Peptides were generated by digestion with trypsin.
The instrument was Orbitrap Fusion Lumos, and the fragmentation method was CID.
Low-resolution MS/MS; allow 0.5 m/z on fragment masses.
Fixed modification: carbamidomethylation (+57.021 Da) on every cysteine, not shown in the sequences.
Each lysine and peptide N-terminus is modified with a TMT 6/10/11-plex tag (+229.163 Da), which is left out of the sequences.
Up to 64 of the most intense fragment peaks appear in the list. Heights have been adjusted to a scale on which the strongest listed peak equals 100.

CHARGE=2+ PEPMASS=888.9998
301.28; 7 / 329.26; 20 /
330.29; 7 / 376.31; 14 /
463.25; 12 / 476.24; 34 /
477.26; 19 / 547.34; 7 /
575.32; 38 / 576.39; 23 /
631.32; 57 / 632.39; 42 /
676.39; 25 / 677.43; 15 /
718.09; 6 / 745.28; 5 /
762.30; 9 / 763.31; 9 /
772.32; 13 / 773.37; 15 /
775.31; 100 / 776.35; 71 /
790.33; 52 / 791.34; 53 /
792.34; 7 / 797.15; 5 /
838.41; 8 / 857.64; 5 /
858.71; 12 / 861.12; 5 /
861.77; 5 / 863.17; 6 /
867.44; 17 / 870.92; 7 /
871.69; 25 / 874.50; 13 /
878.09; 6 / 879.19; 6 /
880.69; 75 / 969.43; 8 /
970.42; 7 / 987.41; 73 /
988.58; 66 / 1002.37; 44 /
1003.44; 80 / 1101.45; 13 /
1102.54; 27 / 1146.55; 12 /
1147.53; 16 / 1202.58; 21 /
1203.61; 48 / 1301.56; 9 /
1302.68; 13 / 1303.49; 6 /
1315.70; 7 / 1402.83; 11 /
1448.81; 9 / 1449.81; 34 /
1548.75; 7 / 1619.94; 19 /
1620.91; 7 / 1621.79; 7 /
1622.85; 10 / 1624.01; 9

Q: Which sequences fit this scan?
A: VFVTNPDGSPASK [99%]

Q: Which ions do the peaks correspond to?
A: y1 (376.31) | y2 (463.25) | y4 (631.32) | y6 (775.31) | y8 (987.41) | y9 (1101.45) | y10 (1202.58) | y11 (1301.56) | y12 (1448.81) | b1 (329.26) | b2 (476.24) | b3 (575.32) | b4 (676.39) | b5 (790.33) | b7 (1002.37) | b9 (1146.55) | y8-H2O (969.43) | b5-H2O (772.32) | b5-NH3 (773.37) | a1 (301.28) | a3 (547.34)

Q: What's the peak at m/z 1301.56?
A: m/z 1301.56 is identified as y11, representing the last 11 residues (VTNPDGSPASK), charge 1+.

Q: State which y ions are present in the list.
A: y1, y2, y4, y6, y8, y9, y10, y11 and y12.

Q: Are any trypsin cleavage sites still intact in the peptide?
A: The peptide contains none.

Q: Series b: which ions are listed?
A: b1, b2, b3, b4, b5, b7 and b9.